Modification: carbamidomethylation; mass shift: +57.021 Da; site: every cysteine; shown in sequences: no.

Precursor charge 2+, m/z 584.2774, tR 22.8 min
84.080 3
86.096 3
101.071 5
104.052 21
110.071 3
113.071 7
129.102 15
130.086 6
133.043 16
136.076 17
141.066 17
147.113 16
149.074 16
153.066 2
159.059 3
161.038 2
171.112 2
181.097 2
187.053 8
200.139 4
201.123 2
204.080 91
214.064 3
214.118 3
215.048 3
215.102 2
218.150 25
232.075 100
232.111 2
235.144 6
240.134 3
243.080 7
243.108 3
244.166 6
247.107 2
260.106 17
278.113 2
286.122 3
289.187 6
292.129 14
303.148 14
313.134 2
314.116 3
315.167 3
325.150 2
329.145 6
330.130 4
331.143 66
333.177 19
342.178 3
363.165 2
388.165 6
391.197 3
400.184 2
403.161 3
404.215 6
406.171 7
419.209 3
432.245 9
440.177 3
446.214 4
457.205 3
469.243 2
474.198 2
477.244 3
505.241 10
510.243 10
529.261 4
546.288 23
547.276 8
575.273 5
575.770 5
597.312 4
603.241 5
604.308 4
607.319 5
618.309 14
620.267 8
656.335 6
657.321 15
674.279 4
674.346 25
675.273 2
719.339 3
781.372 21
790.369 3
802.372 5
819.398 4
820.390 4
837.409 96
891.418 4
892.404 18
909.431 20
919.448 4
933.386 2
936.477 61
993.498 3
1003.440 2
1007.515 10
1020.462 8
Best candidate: CAVYQNVDAK
Estimated confidence: firm, 99%
Formula: C49H78N14O17S; Explained intensity: 69%; Bond coverage: 9 of 9; From protein: Malonyl CoA-acyl carrier protein transacylase (fabD, A0A0H5B1Y7); Residues: 223-232; Taxon: Prevotella intermedia; Stretches of unproven order: none
Matched peaks: 147.113 -> y1+ +K, 218.150 -> y2+ +A, 333.177 -> y3+ +D, 432.245 -> y4+ +V, 546.288 -> y5+ +N, 674.346 -> y6+ +Q, 837.409 -> y7+ +Y, 419.209 -> y7++, 936.477 -> y8+ +V, 1007.515 -> y9+ +A, 232.075 -> b2+ +CA, 331.143 -> b3+ +V, 129.102 -> y1-H2O+, 130.086 -> y1-NH3+, 200.139 -> y2-H2O+, 201.123 -> y2-NH3+, 315.167 -> y3-H2O+, 529.261 -> y5-NH3+, 656.335 -> y6-H2O+, 657.321 -> y6-NH3+, 819.398 -> y7-H2O+, 820.390 -> y7-NH3+, 919.448 -> y8-NH3+, 214.064 -> b2-H2O+, 313.134 -> b3-H2O+, 133.043 -> a1+, 204.080 -> a2+, 303.148 -> a3+, 575.273 -> parent-H2O++, 171.112 -> int(AV), 214.118 -> int(NV), 215.102 -> int(VD), 243.108 -> int(QN), 292.129 -> int(YQ), 329.145 -> int(NVD), 342.178 -> int(QNV), 391.197 -> int(VYQ), 400.184 -> int(NVDA), 406.171 -> int(YQN), 457.205 -> int(QNVD), 505.241 -> int(VYQN), 84.080 -> imm(K-NH3), 101.071 -> imm(Q), 136.076 -> imm(Y), 575.770 -> parent-H2O++ 13C

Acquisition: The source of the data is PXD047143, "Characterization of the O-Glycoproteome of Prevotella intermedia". The sample is from Prevotella intermedia ATCC 25611 = DSM 20706. Experimental condition: strain: ATCC 25611. Peptides were produced with trypsin as the protease. Which instrument? Orbitrap Fusion Lumos.